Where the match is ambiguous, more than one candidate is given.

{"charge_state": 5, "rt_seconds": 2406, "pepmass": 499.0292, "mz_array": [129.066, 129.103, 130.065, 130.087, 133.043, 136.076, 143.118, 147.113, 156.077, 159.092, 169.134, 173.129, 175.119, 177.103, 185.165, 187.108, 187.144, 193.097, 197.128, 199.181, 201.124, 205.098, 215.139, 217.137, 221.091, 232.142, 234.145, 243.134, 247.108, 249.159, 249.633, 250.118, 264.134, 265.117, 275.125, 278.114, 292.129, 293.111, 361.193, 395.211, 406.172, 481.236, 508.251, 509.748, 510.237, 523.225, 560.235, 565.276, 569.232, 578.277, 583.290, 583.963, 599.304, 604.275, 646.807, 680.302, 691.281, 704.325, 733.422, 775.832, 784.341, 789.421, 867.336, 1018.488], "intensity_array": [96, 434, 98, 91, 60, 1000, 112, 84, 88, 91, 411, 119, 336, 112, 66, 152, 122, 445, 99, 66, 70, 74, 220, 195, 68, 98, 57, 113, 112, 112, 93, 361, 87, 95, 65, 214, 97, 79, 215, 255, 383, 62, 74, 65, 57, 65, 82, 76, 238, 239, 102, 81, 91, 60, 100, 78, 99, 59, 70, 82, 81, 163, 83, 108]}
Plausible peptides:
1) [Carbamidomethyl]-GYQYILEC[Carbamidomethyl]DHHGGDYKHWR [moderate]
Neutral mass: 2490.110 Da
Interpreted peaks:
| m/z | ion |
|---|---|
| 133.04 | C(cam) immonium |
| 136.08 | Y immonium |
| 159.09 | W immonium |
| 175.12 | y1 |
| 215.14 | int LE-CO |
| 243.13 | int LE |
| 249.63 | y3++ |
| 250.12 | a2 |
| 264.13 | int YQ-CO |
| 275.13 | int HH |
| 278.11 | b2 |
| 292.13 | int YQ |
| 395.21 | y5++ |
| 406.17 | b3 |
| 481.24 | y7++ |
| 509.75 | y8++ |
| 523.23 | y12+++ |
| 569.23 | b4 |
| 578.28 | y9++ |
| 646.81 | y10++ |
| 704.33 | y11++ |
| 784.34 | y12++ |
| 789.42 | y5 |
| 1018.49 | y8 |

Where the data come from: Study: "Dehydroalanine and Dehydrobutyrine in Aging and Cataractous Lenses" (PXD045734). The sample originates from Homo sapiens. Recorded for this sample: material: lens fiber cells; extract: urea-insoluble fraction; lens region: cortex. Proteins were cut into peptides with trypsin. Recorded with HCD fragmentation (instrument: Q Exactive).